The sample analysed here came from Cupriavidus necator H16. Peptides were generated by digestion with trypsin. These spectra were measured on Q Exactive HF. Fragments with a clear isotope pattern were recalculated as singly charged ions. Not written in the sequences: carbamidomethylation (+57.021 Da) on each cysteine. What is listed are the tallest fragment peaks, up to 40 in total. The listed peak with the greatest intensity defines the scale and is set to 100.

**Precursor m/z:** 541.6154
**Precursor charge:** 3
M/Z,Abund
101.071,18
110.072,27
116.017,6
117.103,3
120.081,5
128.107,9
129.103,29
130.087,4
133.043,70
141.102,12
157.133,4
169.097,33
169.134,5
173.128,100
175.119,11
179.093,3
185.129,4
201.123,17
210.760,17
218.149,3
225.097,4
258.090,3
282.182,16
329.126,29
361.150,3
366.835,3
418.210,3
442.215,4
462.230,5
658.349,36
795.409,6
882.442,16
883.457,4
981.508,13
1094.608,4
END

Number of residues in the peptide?
Residues: 15.

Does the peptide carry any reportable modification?
No, none to report.

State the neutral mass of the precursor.
1621.824 Da, the result of (m/z minus 1.00728) times 3.

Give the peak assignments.
175.12 = y1 +R | 462.23 = y4 +TGE | 658.35 = y6 +PV | 795.41 = y7 +H | 882.44 = y8 +S | 981.51 = y9 +V | 201.12 = b2 +TV | 361.15 = b3 +C | 173.13 = a2 | 141.10 = internal-PA-CO | 157.13 = internal-AI-CO | 169.10 = internal-PA | 185.13 = internal-AI | 225.10 = internal-SH | 258.09 = internal-CP | 282.18 = internal-PAI | 329.13 = internal-CPA | 110.07 = imm H | 133.04 = imm C(cam)

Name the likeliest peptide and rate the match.
TVCPAIVSHPVTGER
Confidence: 0.99
Also possible: none found

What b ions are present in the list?
b2 and b3.